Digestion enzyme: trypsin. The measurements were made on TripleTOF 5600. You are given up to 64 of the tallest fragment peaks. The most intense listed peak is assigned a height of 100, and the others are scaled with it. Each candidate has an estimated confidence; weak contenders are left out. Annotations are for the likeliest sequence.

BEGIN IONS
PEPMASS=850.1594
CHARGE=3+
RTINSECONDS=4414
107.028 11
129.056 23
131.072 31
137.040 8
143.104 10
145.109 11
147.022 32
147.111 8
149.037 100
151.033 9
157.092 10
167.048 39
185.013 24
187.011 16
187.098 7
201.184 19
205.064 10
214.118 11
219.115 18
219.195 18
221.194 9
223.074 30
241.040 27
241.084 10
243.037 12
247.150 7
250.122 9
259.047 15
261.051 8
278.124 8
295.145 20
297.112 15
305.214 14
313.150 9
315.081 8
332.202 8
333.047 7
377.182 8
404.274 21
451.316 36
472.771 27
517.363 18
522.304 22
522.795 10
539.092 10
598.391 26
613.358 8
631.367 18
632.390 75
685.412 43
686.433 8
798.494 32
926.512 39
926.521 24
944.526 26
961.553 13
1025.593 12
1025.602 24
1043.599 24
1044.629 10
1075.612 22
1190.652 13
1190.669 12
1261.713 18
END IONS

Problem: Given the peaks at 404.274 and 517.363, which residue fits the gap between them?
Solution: The step is 113.089; leucine or isoleucine (L/I) has residue mass 113.084 and matches it.

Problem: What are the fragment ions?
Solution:
y1: 451.32
y2: 598.39
y3: 685.41
y4: 798.49
y5: 961.55
y6: 1075.61
b1: 404.27
b2: 517.36
b3: 632.39
b6: 944.53
b7: 1043.60
b8: 1190.67
b9: 1261.71
y5-NH3++: 472.77
b6-H2O: 926.52
b7-H2O: 1025.59
int PNT: 313.15
int VNY: 377.18

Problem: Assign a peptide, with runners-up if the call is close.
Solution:
  [iTRAQ8plex]-VLDPNTVFALVNYISFK[iTRAQ8plex] (0.99)

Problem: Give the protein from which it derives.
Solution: Alpha-1-antiproteinase (SERPINA1, P34955, Bos taurus), residues 197 to 213.